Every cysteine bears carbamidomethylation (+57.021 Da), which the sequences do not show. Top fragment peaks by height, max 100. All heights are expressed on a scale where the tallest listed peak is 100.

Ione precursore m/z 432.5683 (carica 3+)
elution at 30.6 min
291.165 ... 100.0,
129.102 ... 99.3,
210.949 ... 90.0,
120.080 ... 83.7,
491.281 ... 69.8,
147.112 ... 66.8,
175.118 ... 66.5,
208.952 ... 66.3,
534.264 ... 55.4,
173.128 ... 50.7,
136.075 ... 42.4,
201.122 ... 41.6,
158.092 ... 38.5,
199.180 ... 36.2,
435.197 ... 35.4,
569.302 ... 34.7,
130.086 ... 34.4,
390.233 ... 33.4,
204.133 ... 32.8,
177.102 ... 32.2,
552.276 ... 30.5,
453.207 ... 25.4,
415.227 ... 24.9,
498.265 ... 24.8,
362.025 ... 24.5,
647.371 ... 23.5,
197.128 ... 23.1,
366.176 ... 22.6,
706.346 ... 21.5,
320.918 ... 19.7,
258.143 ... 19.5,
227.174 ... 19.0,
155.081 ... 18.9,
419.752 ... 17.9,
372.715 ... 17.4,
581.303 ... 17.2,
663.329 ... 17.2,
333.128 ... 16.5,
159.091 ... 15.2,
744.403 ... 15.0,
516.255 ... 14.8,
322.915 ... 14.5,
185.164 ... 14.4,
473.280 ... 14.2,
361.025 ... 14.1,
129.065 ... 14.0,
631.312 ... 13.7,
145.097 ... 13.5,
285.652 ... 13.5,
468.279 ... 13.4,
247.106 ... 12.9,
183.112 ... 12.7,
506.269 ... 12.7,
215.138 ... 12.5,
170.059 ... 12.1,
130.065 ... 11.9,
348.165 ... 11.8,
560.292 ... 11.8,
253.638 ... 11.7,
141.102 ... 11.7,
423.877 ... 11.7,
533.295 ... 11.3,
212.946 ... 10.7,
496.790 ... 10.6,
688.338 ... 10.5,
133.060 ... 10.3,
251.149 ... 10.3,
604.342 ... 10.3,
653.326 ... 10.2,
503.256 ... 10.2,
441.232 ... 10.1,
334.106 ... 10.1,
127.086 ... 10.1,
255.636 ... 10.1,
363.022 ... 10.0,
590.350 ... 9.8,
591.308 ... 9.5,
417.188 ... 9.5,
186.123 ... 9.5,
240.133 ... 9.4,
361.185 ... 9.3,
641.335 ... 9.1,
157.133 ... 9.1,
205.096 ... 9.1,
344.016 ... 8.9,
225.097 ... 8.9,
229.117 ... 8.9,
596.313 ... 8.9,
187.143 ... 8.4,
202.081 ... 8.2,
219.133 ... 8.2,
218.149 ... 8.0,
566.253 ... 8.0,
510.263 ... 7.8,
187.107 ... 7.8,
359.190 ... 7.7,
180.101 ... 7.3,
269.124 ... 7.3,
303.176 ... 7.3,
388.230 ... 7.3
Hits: {"EVHSVPGVTVSGK": "99%"}
Modified residues: none | Theoretical neutral mass: 1294.6881 Da | Intensity explained: 38% | Organism: Mus musculus | Order not shown by the fragments: E1-V2
Interpreted peaks:
129.102  y1-H2O
130.086  y1-NH3
147.112  y1
186.123  y2-H2O
187.107  y2-NH3
201.122  a2
204.133  y2
229.117  b2
240.133  internal-GVT-H2O
258.143  internal-GVT
291.165  y3
348.165  b3-H2O
366.176  b3
372.715  y8^2
390.233  y4
435.197  b4-H2O
453.207  b4
491.281  y5
534.264  b5-H2O
552.276  b5
590.350  y6
631.312  b6-H2O
647.371  y7
688.338  b7-H2O
706.346  b7

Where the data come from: The sample is from Mus musculus. Sample details: strain: C57BL/6J; material: quadriceps muscle; extract: multiplexed kinase inhibitor bead enrichment. Digested with trypsin. Fragment spectra were generated by HCD and measured on Q Exactive HF.